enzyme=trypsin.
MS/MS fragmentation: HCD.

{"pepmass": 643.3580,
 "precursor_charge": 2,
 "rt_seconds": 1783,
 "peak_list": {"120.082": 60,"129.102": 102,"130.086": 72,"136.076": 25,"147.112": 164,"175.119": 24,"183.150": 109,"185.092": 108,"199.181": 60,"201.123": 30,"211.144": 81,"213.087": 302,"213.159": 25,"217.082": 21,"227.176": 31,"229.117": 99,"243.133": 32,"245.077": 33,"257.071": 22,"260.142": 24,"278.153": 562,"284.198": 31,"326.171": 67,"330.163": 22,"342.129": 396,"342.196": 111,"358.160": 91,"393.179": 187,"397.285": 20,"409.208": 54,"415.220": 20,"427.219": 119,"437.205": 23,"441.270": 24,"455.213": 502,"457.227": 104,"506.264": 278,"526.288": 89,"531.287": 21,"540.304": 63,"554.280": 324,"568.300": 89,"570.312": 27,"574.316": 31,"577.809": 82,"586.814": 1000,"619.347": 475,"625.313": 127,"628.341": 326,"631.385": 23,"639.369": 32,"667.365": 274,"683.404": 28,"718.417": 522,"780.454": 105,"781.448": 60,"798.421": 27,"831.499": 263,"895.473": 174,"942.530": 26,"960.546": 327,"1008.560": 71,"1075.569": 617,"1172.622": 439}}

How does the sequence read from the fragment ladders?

Precursor (2+) at m/z 643.3580: neutral mass 1284.701 Da.

The y ions, taken from the C-terminus, build up from water plus a proton (19.018):
y1 147.112: +128.094 = K
y2 278.153: +131.041 = M
y3 393.179: +115.026 = D
y4 506.264: +113.085 = L/I
y5 619.347: +113.083 = L/I
y6 718.417: +99.070 = V
y7 831.499: +113.082 = L/I
y8 960.546: +129.047 = perhaps E
y9 1075.569: +115.023 = D
y10 1172.622: +97.053 = P
From: last y ion; to: whole peptide (MH+); difference: 113.09 = L/I

The b series goes from the N-terminus, and its starting value is a proton (1.007):
b2 211.144: +210.137 = tentatively L/I + P, order unknown
b3 326.171: +115.027 = D
b4 455.213: +129.042 = perhaps E
b5 568.300: +113.087 = L/I
b6 667.365: +99.065 = V
b7 780.454: +113.089 = L/I
b9 1008.560: +228.106 = tentatively D + L/I, or E + V, or M + P, order unknown
(MH+ - H2O) less the final b ion: 259.14 = tentatively K + M, order unknown

Putting the steps together: LPD[129.042 Da]LVLLDMK. This is not a full sequence. L is written for L/I.

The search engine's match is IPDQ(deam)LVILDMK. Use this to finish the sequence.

129.042: Q(deam), 129.043 by calculation
Its calculated mass is 1284.700 Da, and the precursor gives 1284.701.

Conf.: confident, 99%
Matched peaks: 147.112 -> y1+ | 278.153 -> y2+ | 393.179 -> y3+ | 506.264 -> y4+ | 619.347 -> y5+ | 718.417 -> y6+ | 831.499 -> y7+ | 960.546 -> y8+ | 1075.569 -> y9+ | 1172.622 -> y10+ | 586.814 -> y10++ | 211.144 -> b2+ | 326.171 -> b3+ | 455.213 -> b4+ | 568.300 -> b5+ | 667.365 -> b6+ | 780.454 -> b7+ | 1008.560 -> b9+ | 129.102 -> y1-H2O+ | 130.086 -> y1-NH3+ | 260.142 -> y2-H2O+ | 942.530 -> y8-H2O+ | 577.809 -> y10-H2O++ | 437.205 -> b4-H2O+ | 183.150 -> a2+ | 427.219 -> a4+ | 540.304 -> a5+ | 639.369 -> a6+ | 185.092 -> int(PD-CO) | 199.181 -> int(IL-CO) | 201.123 -> int(LD-CO) | 213.087 -> int(PD) | 213.159 -> int(LV) | 217.082 -> int(DQ(deam)-CO) | 227.176 -> int(IL) | 229.117 -> int(LD) | 243.133 -> int(Q(deam)L) | 245.077 -> int(DQ(deam)) | 342.129 -> int(PDQ(deam)) | 358.160 -> int(DQ(deam)L) | 441.270 -> int(VILD) | 457.227 -> int(DQ(deam)LV) | 554.280 -> int(PDQ(deam)LV)